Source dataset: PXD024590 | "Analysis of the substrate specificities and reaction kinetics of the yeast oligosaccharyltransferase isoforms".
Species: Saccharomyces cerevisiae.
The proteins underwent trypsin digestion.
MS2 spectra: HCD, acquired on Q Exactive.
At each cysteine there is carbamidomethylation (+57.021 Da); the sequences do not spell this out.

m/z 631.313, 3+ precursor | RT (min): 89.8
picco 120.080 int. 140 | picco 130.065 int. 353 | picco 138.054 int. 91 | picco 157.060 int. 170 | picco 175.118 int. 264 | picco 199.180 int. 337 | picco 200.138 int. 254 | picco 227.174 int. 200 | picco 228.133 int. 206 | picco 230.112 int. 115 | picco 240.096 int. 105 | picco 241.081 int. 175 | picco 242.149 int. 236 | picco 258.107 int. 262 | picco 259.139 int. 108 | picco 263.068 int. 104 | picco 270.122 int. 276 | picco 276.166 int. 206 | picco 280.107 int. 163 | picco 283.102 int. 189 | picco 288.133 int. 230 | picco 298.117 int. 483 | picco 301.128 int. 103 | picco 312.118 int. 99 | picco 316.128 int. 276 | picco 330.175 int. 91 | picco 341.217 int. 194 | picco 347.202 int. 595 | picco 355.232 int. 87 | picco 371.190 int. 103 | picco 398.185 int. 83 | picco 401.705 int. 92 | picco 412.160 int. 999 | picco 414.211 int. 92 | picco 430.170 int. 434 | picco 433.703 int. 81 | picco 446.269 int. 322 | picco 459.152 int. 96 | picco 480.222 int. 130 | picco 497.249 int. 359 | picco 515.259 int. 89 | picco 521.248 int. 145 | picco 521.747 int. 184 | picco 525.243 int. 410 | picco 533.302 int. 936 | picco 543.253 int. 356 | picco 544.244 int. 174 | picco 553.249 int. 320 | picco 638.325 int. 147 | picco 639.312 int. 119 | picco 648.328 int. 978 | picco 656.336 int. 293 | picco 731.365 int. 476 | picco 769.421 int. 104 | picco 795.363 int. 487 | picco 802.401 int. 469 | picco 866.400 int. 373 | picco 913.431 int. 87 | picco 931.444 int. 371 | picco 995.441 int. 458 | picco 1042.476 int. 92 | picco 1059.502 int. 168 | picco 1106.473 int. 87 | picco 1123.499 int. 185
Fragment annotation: y1+ +R (175.118), y2+ +T (276.166), y3+ +A (347.202), y4+ +V (446.269), y5+ +S (533.302), y6+ +D (648.328), y7+ +M(ox) (795.363), y7++ (398.185), y8+ +A (866.400), y8++ (433.703), y9+ +E (995.441), y10+ +Q (1123.499), b2+ +EW (316.128), b3+ +N (430.170), b4+ +I (543.253), b5+ +L (656.336), b6+ +I (769.421), y2-NH3+ (259.139), y3-NH3+ (330.175), y7-CH4SO+ (731.365), y8-CH4SO+ (802.401), y8-CH4SO++ (401.705), y9-CH4SO+ (931.444), y10-CH4SO+ (1059.502), y10-NH3+ (1106.473), y10-H2O++ (553.249), b2-H2O+ (298.117), b3-H2O+ (412.160), b4-H2O+ (525.243), b5-H2O+ (638.325), b5-NH3+ (639.312), a2+ (288.133), a4+ (515.259), internal IL-CO (199.180), internal NI-CO (200.138), internal IL (227.174), internal NI (228.133), internal QE-CO (230.112), internal QE-H2O (240.096), internal IQ (242.149), internal QE (258.107), internal M(ox)D (263.068), internal WN (301.128), internal NIL (341.217), internal LIQ (355.232), internal IQE (371.190), internal WNI (414.211)
Top hit: EWNILIQEAM(ox)DSVATR
Match probability: 0.99
Modified residues: oxidation on M10 | Molecular formula: C81H130N22O28S | Theoretical neutral mass: 1890.9146 Da | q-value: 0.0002 | Organism: Saccharomyces cerevisiae | Neutral mass: 1890.917 Da